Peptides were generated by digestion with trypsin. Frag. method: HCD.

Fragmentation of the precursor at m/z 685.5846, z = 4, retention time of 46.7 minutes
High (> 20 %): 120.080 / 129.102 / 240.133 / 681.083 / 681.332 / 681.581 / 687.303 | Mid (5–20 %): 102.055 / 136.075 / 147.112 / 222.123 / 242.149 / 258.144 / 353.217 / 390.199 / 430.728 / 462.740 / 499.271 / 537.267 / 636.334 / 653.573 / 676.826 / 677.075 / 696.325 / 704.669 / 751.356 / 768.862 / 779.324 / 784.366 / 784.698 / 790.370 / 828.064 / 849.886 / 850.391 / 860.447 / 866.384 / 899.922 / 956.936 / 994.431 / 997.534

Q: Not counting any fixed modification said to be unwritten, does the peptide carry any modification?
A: No, nothing to report.

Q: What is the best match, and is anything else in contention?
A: EKIQEAKDVYKEHFQDDVFNEK
How sure: 99%

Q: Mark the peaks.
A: 102.055 a1, 120.080 imm. F, 129.102 y1-H2O, 136.075 imm. Y, 147.112 y1, 240.133 b2-H2O, 242.149 int(IQ), 258.144 b2, 353.217 b3-H2O, 390.199 y3, 462.740 b8-H2O++, 537.267 y4, 636.334 y5, 681.083 prec-H2O++++, 681.332 prec-NH3++++, 681.581 prec-NH3++++ M+1, 704.669 y17+++, 751.356 y6, 790.370 y19+++, 828.064 y20+++, 849.886 y13++, 850.391 y13++ M+1, 866.384 y7, 956.936 y15++

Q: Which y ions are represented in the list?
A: y1, y3, y4, y5, y6, y7, y13, y15, y17, y19 and y20.

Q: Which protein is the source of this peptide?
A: Nicotinamide phosphoribosyltransferase (NAMPT, P43490), residues 78 to 99.